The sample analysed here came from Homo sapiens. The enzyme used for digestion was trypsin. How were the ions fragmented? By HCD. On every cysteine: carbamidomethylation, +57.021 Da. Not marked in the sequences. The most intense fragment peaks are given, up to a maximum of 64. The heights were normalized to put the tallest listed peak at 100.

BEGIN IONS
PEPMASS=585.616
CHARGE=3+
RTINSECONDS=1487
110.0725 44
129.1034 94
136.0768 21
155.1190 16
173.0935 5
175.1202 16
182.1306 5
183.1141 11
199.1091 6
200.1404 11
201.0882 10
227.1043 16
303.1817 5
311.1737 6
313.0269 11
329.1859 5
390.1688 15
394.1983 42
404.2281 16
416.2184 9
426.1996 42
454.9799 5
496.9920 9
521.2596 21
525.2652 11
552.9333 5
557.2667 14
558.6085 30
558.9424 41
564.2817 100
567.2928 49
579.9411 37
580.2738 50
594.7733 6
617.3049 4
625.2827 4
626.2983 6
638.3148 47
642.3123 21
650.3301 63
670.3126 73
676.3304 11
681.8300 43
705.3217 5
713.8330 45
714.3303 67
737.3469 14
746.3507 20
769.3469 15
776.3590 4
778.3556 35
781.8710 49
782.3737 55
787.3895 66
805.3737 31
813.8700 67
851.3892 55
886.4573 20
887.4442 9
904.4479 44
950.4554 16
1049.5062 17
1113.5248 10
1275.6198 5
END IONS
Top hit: KAESPEYVHM[Oxidation]YTQR (near certain, 99%)
Modifications: oxidation on M10; Chemical formula: C76H115N21O25S; Intensity explained: 84%; Cleavages seen: 12 of 13; From protein: Serine protease FAM111A (FAM111A, Q96PZ2); Protein positions: 505-518; Protein's organism: Homo sapiens; Observed mass: 1753.826 Da; Order taken from the database: P5-E6
Peaks accounted for: 564.2817 is parent-CH4SO 3+, 670.3126 is y10 2+, 813.8700 is y13 2+, 714.3303 is y5, 787.3895 is y6-CH4SO, 650.3301 is y5-CH4SO, 782.3737 is b13-H2O 2+ isotope, 851.3892 is y6, 580.2738 is parent-NH3 3+ isotope, 567.2928 is y4, 781.8710 is b13-H2O 2+, 638.3148 is y10-CH4SO 2+, 713.8330 is y11 2+, 904.4479 is b8, 110.0725 is imm(H), 681.8300 is y11-CH4SO 2+, 426.1996 is y6 2+, 394.1983 is y6-CH4SO 2+, 579.9411 is parent-NH3 3+, 778.3556 is y12 2+, 805.3737 is b7, 521.2596 is b9 2+, 136.0768 is imm(Y), 642.3123 is b6, 886.4573 is y7-CH4SO, 746.3507 is y12-CH4SO 2+, 175.1202 is y1, 227.1043 is internal PE, 404.2281 is y3, 950.4554 is y7, 769.3469 is y12-H2O 2+, 390.1688 is internal PEY, 557.2667 is y8 2+, 200.1404 is b2, 183.1141 is b2-NH3, 525.2652 is y8-CH4SO 2+, 1113.5248 is y8, 201.0882 is internal AE, 416.2184 is b4, 311.1737 is b3-H2O, 199.1091 is internal PE-CO, 594.7733 is b10 2+, 626.2983 is internal PEYVH, 1275.6198 is y10-CH4SO, 182.1306 is b2-H2O, 329.1859 is b3, 173.0935 is internal AE-CO, 303.1817 is y2, 705.3217 is y11-NH3 2+, 625.2827 is b6-NH3